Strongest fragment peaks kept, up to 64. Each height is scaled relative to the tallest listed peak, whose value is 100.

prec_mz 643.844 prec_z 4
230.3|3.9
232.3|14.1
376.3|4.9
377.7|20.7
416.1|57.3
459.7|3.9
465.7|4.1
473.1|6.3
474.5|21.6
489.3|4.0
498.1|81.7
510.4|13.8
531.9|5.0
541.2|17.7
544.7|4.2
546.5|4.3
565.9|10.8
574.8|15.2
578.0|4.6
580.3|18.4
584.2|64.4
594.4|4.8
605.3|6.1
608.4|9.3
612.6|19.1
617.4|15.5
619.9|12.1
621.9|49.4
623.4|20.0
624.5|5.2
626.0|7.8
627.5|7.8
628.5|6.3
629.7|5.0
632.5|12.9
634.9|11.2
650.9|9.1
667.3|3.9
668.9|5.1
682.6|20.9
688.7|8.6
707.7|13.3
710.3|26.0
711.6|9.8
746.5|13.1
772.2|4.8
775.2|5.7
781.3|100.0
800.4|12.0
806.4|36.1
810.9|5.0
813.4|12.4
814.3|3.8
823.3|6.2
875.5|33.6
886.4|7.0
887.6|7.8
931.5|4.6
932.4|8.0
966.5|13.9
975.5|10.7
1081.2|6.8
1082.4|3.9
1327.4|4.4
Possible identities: {"[TMT6plex]-AK[TMT6plex]K[TMT6plex]DDMDEEISIYDGR": "99%"}
Intensity explained: 43% | Cleavages seen: 9 of 15 | Protein: Calmegin (CLGN, O14967) | Precursor neutral mass: 2571.347 Da | Residues the ladder does not order: A1-D4, D5-D7, Y13-D14
Fragment assignments: y2 (232.3); y4 (510.4); y9(2+) or b8(3+) (541.2); b4(2+) (565.9); b9(3+) (584.2); b10(3+) (621.9); y5 (623.4); y5 13C (624.5); b11(3+) (650.9); y6 (710.3); b7(2+) (746.5); b14(3+) (781.3); b15(3+) (800.4); b8(2+) (810.9); b9(2+) (875.5); b10(2+) (932.4); b11(2+) (975.5)

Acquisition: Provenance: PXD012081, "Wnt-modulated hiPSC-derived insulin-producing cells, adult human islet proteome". This one is from Homo sapiens. The study tests whether modulating Wnt signalling (WNT3A, WNT4, WNT5A, WNT5B, WNT5A plus WNT5B, or the tankyrase inhibitor G007-LK) helps hiPSC-derived stage 7 insulin-producing cells mature toward adult human islets. Cells from three hiPSC lines at stages S6, S7 day 7, S7 day 14 and Wnt-modulated S7 cells, together with pooled adult human islets, were compared by TMT 11-plex global proteomics. Each LC-MS run is one basic-pH fraction of a multiplexed pool, so each run holds all conditions. Sample details: run type: fraction series; material: hiPSC-derived pancreatic endocrine cells and adult pancreatic islets (mixed in TMT pool); extract: basic pH reversed-phase peptide fraction. Proteins were subjected to digestion with trypsin. Note that the data were acquired on Orbitrap Fusion with CID fragmentation. Low-resolution MS/MS; allow 0.5 m/z on fragment masses.